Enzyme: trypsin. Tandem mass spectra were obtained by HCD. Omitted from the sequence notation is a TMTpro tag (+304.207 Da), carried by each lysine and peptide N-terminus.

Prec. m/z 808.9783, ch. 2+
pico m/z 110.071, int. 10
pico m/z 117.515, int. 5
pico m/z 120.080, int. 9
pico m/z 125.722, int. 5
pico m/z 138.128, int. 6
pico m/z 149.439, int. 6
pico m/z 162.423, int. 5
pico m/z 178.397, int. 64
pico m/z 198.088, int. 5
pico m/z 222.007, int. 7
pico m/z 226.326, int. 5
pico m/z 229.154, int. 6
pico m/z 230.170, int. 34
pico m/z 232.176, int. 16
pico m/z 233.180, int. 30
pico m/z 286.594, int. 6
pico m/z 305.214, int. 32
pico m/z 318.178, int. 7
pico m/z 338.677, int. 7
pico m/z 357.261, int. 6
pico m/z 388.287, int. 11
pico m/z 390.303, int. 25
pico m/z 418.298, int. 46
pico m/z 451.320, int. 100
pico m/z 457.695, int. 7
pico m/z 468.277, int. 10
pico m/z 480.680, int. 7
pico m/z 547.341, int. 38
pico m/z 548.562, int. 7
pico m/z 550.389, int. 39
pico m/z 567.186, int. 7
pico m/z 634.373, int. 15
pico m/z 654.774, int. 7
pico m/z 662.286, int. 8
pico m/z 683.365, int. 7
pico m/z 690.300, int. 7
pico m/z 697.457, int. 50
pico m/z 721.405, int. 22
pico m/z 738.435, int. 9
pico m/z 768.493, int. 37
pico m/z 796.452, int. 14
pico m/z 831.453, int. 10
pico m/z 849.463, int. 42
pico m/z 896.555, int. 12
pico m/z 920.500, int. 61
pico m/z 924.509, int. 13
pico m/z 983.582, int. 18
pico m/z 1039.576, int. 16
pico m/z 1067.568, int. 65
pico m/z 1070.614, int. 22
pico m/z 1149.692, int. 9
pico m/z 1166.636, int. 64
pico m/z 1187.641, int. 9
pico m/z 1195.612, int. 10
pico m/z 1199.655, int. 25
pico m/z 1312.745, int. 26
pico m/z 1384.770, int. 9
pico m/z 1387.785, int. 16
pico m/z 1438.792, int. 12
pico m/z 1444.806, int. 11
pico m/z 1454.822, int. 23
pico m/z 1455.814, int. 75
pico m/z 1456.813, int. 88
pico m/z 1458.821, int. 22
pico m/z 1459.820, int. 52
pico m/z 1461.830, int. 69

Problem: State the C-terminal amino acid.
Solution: Lysine (K)

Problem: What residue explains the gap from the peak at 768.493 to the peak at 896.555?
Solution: The step is 128.062; glutamine (Q) has residue mass 128.059 and matches it.

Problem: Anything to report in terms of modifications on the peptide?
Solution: None.

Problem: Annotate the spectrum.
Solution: 451.320 = y1; 1067.568 = b7; 1166.636 = b8; 920.500 = b6; 697.457 = y3; 418.298 = b1; 849.463 = b5; 550.389 = y2; 547.341 = b2; 768.493 = y4; 305.214 = tag ion; 1199.655 = y8; 390.303 = a1; 1070.614 = y7; 721.405 = b4; 983.582 = y6; 1039.576 = a7; 634.373 = b3; 896.555 = y5; 831.453 = b5-18; 120.080 = immonium F

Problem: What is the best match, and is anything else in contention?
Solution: LESSQAFVK
ID confidence: very strong

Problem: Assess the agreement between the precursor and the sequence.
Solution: The error is -0.6 ppm, given a calculated m/z of 808.9788.

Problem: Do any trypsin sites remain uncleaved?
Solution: None.

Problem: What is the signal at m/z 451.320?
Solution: The peak at m/z 451.320 is the ion y1, which here means the last residue (K), charge 1+.

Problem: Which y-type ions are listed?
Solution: y1, y2, y3, y4, y5, y6, y7 and y8.